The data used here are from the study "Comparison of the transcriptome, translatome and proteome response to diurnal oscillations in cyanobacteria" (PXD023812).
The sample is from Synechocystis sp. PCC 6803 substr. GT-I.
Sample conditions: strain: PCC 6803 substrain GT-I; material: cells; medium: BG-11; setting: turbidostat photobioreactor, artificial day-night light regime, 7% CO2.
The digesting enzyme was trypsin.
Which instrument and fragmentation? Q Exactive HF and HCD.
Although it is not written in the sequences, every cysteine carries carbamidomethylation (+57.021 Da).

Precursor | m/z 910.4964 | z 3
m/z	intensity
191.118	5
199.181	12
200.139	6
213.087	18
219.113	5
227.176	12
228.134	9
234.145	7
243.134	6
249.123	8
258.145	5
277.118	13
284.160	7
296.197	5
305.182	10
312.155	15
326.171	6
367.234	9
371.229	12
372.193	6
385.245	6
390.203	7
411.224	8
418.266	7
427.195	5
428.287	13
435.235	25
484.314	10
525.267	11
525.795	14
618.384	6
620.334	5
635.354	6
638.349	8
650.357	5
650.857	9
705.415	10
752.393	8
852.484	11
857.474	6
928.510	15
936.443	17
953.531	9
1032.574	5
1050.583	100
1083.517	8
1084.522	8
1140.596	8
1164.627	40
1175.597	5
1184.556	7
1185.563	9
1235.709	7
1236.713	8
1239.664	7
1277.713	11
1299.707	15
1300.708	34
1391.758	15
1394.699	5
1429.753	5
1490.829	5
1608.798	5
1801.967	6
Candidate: ILSAVSANTAPDVVNLNPTFSSLLASK [firm, 99%]
PTMs: none; Theoretical neutral mass: 2728.4647 Da; Protein match: SrrA (srrA, P73325); Position in protein: 86-112; Neutral mass: 2728.467 Da; Stretches of unproven order: S3-A4, S6-T9, P11-D12, S22-L23, S26-K27
Peaks accounted for:
ion	m/z
y2	234.145
y3	305.182
y4	418.266
y6	618.384
y7	705.415
y8	852.484
y9	953.531
y10	1050.583
y10++	525.795
y11	1164.627
y12	1277.713
y13	1391.758
y14	1490.829
y17	1801.967
b2	227.176
b4	385.245
b5	484.314
b9	857.474
b10	928.510
b12	1140.596
b13	1239.664
y10-H2O	1032.574
b3-H2O	296.197
b4-H2O	367.234
a2	199.181
int(NL-CO)	200.139
int(PD)	213.087
int(NL)	228.134
int(TF)	249.123
int(SAV)	258.145
int(PDV)	312.155
int(LSAV)	371.229
int(PDVV)	411.224
int(PDVVN)	525.267
int(PDVVNL)	638.349